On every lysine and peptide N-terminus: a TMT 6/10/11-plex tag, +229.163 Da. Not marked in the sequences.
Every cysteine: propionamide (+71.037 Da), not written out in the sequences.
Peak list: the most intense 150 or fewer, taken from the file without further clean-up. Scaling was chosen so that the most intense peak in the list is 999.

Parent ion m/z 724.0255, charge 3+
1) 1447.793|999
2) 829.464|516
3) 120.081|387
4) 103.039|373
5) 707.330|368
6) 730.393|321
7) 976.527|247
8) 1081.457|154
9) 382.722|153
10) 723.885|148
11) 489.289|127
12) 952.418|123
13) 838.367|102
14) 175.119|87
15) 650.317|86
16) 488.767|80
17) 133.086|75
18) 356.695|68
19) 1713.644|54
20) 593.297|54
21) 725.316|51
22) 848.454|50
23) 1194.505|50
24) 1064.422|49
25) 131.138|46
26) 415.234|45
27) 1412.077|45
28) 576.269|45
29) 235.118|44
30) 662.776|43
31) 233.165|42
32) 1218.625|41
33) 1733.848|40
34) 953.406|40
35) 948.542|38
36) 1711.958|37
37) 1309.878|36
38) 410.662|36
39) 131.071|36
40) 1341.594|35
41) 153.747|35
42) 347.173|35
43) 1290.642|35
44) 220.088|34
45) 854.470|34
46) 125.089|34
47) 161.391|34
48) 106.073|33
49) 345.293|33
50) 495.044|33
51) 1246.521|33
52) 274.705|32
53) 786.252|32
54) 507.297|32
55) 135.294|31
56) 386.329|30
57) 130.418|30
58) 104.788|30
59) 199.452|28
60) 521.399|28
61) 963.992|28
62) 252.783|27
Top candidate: TSAPSGVFLENMGGPFCR
Estimated confidence: 0.99
PTMs: only the fixed ones; Share of listed intensity explained: 46%; Bond coverage: 11 of 17; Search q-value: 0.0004; Source protein: Contactin-associated protein 1 (Cntnap1, O54991); Organism: Mus musculus; Order not shown by the fragments: T1-A3, P4-G6, P15-C17
Fragment assignments:
175.12  y1
593.30  y4
650.32  y5
707.33  y6
838.37  y7
952.42  y8
1081.46  y9
1341.59  y11
489.29  b3
730.39  b6
829.46  b7
976.53  b8
576.27  y4-NH3
1064.42  y9-NH3
948.54  a8
120.08  F immonium
131.14  reporter

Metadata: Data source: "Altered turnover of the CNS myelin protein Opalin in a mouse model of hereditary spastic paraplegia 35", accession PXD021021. The biological material was derived from Mus musculus. Conditions of this sample: material: brain myelin; mixed conditions: wild type and FA2H knockout at 6, 13 and 17 months. The protein sample was treated with trypsin for digestion. Mass spectrometer: LTQ Orbitrap Velos. Note that fragments of known charge are reported as if singly charged.